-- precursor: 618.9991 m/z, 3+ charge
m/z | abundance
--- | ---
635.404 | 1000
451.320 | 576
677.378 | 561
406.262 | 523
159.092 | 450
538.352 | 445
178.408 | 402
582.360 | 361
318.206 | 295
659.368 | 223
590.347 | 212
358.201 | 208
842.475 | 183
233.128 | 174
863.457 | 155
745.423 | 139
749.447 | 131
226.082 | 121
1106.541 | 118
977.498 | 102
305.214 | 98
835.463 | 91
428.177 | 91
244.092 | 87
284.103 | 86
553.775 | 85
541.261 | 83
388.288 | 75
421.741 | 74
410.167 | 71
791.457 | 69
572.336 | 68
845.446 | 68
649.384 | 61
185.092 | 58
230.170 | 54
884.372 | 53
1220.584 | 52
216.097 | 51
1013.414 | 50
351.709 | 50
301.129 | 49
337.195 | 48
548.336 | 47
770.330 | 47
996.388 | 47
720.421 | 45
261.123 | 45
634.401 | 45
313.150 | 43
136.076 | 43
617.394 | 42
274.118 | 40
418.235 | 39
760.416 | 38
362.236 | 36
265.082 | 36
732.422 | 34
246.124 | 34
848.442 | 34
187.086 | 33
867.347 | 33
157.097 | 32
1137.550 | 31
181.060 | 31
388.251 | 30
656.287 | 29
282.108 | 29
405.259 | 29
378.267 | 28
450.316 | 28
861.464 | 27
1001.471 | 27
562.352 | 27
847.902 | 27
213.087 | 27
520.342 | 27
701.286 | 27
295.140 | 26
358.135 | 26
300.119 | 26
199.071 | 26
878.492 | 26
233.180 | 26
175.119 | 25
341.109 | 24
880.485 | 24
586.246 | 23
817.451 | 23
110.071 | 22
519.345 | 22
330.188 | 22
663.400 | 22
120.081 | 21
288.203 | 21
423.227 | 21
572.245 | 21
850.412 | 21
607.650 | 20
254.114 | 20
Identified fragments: PS-CO internal = 157.097; immonium W = 159.092; PS internal = 185.092; NE-CO internal = 216.097; NE-H2O internal = 226.082; NE internal = 244.092; SW-CO internal = 246.124; SW internal = 274.118; WN internal = 301.129; tag ion = 305.214; y(3)++ = 318.206; NEN internal = 358.135; a(1) = 378.267; b(1) = 406.262; ENPS internal = 428.177; y(1) = 451.320; y(2)-H2O = 520.342; y(2) = 538.352; a(3) = 562.352; PSSWN internal = 572.245; b(3)-H2O = 572.336; b(3) = 590.347; y(3)-H2O = 617.394; y(3) = 635.404; a(4) = 649.384; b(4)-H2O = 659.368; b(4) = 677.378; PSSWNE internal = 701.286; y(4)-NH3 = 732.422; y(4) = 749.447; a(5) = 835.463; b(5)-H2O = 845.446; y(5)-NH3 = 861.464; b(5) = 863.457; y(5) = 878.492; b(6) = 977.498; b(7) = 1106.541; b(8) = 1220.584
ID: [TMTpro]-TPSSWNENPSK[TMTpro], probability 0.99
Modified residues: a TMTpro tag on the N-terminus and a TMTpro tag on K11
Calculated monoisotopic mass: 1853.9769 Da
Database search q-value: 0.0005
Protein match: Trinucleotide repeat-containing gene 6B protein (TNRC6B, Q9UPQ9)
Position in protein: 718-728
Residues whose order the peaks leave open: P2-S3

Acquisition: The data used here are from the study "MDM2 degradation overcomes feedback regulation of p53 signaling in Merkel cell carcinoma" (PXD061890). Species: Homo sapiens. Digestion was done with trypsin. Setup: Orbitrap Fusion Lumos, HCD.